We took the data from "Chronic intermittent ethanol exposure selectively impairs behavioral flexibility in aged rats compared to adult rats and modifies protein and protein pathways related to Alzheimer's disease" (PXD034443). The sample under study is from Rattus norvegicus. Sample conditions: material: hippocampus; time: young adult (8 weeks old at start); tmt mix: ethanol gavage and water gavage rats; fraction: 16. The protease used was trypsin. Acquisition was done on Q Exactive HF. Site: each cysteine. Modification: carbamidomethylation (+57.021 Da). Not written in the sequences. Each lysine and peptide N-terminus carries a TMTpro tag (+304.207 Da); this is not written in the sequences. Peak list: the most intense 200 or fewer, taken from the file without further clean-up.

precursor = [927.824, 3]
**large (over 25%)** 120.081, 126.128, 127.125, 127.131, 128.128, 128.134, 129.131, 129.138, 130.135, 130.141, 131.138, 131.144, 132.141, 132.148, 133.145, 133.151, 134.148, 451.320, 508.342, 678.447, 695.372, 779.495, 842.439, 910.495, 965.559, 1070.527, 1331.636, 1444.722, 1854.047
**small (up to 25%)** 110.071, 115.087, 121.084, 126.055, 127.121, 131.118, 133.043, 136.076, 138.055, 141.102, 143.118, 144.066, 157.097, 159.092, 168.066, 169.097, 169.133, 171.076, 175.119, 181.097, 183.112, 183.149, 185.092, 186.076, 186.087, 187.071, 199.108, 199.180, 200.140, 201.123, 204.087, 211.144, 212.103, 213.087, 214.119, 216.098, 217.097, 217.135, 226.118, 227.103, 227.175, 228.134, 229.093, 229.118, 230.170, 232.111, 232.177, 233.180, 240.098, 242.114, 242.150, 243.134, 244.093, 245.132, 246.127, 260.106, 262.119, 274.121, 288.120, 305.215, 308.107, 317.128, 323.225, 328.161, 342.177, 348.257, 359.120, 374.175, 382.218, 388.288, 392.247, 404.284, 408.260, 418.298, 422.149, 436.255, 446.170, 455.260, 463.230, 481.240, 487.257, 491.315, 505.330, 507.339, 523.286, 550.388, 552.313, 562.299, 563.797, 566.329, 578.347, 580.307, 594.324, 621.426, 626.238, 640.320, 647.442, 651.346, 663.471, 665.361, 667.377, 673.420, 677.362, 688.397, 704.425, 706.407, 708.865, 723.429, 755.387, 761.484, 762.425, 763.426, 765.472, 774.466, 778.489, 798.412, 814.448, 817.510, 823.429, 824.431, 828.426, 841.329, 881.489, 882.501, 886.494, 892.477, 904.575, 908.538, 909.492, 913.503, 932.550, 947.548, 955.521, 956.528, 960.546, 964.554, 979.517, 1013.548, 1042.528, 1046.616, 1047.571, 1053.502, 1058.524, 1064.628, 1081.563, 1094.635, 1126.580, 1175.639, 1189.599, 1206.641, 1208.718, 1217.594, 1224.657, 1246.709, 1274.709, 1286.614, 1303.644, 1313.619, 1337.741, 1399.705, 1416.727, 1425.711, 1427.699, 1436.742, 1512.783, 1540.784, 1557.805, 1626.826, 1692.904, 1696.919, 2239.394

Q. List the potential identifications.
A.
1. SVSQGFCFNILCVGETGLGK (confidence 99%)

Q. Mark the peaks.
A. 120.081 immonium F, 121.084 immonium F 13C, 126.128 reporter, 127.121 reporter, 127.125 reporter, 127.131 reporter, 128.128 reporter, 128.134 reporter, 129.131 reporter, 129.138 reporter, 130.135 reporter, 130.141 reporter, 131.138 reporter, 131.144 reporter, 132.141 reporter, 132.148 reporter, 133.043 immonium C(cam), 133.145 reporter, 133.151 reporter, 134.148 reporter, 157.097 VG internal, 186.087 QG internal, 187.071 GE internal, 199.180 IL-CO internal, 200.140 NI-CO internal, 216.098 SQ internal, 227.175 IL internal, 228.134 NI internal, 232.111 CV-CO internal, 246.127 LC-CO internal, 260.106 CV internal, 262.119 FN internal, 274.121 LC internal, 288.120 GET internal, 305.215 whole tag, 308.107 FC internal, 317.128 CVG internal, 392.247 b1, 422.149 CFN internal, 446.170 CVGE internal, 451.320 y1, 491.315 b2, 508.342 y2, 578.347 b3, 621.426 y3, 678.447 y4, 688.397 b4-H2O, 706.407 b4, 761.484 y5-H2O, 763.426 b5, 779.495 y5, 882.501 a6, 892.477 b6-H2O, 908.538 y6, 910.495 b6, 947.548 y7-H2O, 965.559 y7, 1042.528 a7, 1046.616 y8-H2O, 1053.502 b7-NH3, 1064.628 y8, 1070.527 b7, 1189.599 a8, 1206.641 y9-H2O, 1217.594 b8, 1224.657 y9, 1303.644 a9, 1313.619 b9-H2O, 1331.636 b9, 1337.741 y10, 1416.727 a10, 1427.699 b10-NH3, 1444.722 b10, 1540.784 b11-NH3, 1557.805 b11

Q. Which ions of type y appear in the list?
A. y1, y2, y3, y4, y5, y6, y7, y8, y9 and y10.

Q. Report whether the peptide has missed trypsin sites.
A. None were missed.